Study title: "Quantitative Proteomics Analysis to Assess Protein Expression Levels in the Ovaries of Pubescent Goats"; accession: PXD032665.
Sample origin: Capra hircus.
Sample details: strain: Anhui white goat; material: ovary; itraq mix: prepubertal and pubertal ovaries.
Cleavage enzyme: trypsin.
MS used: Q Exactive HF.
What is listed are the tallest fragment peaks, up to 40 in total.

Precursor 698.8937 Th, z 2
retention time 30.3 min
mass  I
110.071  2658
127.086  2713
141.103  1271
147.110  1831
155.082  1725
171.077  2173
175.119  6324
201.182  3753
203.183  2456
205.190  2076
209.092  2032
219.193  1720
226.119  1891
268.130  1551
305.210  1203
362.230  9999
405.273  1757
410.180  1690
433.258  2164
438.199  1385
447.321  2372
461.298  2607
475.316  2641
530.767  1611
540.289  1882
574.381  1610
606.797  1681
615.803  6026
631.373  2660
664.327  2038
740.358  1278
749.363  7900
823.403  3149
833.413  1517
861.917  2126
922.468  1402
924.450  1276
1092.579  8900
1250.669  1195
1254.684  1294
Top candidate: [+304.2054]-GLVGPELHDR [99%]
Mods: an iTRAQ 8-plex tag on the N-terminus; Chemical formula: C54[13C]7H101N18[15N]O18; Error: -3.5 ppm; Matched intensity: 40%; Backbone bonds with an ion: 5 of 9; Order taken from the database: G4-E6, L7-D9
Peak identities:
- Imm-H, 110.071
- y1, 175.119
- tag ion, 305.210
- b1, 362.230
- y3-NH3, 410.180
- a2, 447.321
- b2, 475.316
- y4, 540.289
- b3, 574.381
- y6-NH3, 749.363
- y7, 823.403
- y8, 922.468